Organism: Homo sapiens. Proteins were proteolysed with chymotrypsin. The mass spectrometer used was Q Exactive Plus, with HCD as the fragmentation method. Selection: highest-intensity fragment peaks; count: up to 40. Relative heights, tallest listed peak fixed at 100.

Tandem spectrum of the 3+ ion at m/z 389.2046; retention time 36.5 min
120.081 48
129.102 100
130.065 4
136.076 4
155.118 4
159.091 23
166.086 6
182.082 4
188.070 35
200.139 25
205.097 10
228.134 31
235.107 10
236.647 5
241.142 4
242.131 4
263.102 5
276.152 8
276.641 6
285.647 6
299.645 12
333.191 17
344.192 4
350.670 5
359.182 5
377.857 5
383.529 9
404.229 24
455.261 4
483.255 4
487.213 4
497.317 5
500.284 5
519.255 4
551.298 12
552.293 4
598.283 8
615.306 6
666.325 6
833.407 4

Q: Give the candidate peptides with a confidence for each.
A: KKDGADFAKW, secure, 99%

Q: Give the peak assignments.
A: 120.081 = immonium F | 129.102 = b2++ | 159.091 = immonium W | 200.139 = internal AK | 205.097 = y1 | 235.107 = internal DF-CO | 242.131 = b5-NH3++ | 263.102 = internal DF | 276.152 = y4++ | 299.645 = b6-NH3++ | 333.191 = y2 | 383.529 = precursor-NH3+++ | 404.229 = y3 | 483.255 = b5-NH3 | 500.284 = b5 | 519.255 = y9++ | 551.298 = y4 | 598.283 = b6-NH3 | 615.306 = b6 | 666.325 = y5 | 833.407 = b8

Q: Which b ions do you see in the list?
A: b2, b5, b6 and b8.

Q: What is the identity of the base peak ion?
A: m/z 129.102 = b2++; the first 2 residues (KK), charge 2+.

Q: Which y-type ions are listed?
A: y1, y2, y3, y4, y5 and y9.